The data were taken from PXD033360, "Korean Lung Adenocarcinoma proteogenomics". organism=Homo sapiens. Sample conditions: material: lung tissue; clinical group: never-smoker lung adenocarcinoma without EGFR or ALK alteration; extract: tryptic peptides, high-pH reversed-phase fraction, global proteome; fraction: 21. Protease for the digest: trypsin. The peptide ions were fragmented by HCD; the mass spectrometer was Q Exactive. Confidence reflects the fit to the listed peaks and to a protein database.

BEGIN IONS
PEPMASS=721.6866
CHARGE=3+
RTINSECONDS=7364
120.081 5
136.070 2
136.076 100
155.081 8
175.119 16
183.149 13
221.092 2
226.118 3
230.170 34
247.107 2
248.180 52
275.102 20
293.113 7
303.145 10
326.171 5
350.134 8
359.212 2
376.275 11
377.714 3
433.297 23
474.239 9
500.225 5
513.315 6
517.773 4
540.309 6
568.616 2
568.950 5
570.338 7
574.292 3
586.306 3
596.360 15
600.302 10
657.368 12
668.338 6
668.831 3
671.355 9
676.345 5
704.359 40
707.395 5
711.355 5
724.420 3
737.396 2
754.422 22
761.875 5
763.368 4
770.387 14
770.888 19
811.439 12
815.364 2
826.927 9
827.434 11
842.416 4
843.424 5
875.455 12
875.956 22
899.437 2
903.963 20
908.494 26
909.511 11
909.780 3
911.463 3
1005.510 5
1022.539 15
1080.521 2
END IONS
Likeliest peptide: [+42.0106]-SYGPLDM[+15.9949]YRNPGPSGPQLR (strong, 90%)
Modifications: acetylation on the N-terminus and oxidation on M7 | Formula: C94H143N27O30S | Monoisotopic mass: 2162.0215 Da | Protein: Syntaxin-12 (STX12, Q86Y82) | Protein positions: 2-20 | Organism: Homo sapiens
Fragment matches:
175.119  y1
513.315  y4
570.338  y5
657.368  y6
754.422  y7
377.714  y7 2+
811.439  y8
908.494  y9
1022.539  y10
671.355  y12 2+
293.113  b2
350.134  b3
737.396  y7-NH3
1005.510  y10-NH3
275.102  b2-H2O
326.171  int PLD
136.076  Imm-Y